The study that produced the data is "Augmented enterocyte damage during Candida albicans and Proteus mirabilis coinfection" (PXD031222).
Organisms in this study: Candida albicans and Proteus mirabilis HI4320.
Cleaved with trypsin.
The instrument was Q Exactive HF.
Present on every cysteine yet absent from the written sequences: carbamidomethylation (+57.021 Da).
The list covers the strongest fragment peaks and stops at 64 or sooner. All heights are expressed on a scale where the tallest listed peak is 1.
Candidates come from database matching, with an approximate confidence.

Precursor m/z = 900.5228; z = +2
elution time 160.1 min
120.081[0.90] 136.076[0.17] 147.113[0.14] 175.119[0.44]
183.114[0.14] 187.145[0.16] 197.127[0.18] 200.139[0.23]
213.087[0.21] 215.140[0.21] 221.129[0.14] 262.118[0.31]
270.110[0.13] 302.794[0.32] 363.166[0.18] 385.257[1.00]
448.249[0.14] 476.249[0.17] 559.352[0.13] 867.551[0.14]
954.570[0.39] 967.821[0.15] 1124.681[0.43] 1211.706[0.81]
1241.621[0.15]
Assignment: LTFNISGISQQIIPLR 99%
Chemical formula: C82H138N22O23
Calculated monoisotopic mass: 1799.0305 Da
Precursor error: +0.3 ppm
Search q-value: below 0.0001
Protein match: Type VI secretion system-associated protein TagO (PMI0738, B4ET50)
Location: 196-211
Protein's organism: Proteus mirabilis
Precursor neutral mass: 1799.031 Da
Matched peaks: 120.081 (imm. F) | 175.119 (y1) | 187.145 (a2) | 197.127 (b2-H2O) | 215.140 (b2) | 262.118 (int(FN)) | 363.166 (int(TFN)) | 385.257 (y3) | 476.249 (b4) | 867.551 (y7) | 954.570 (y8) | 1124.681 (y10) | 1211.706 (y11)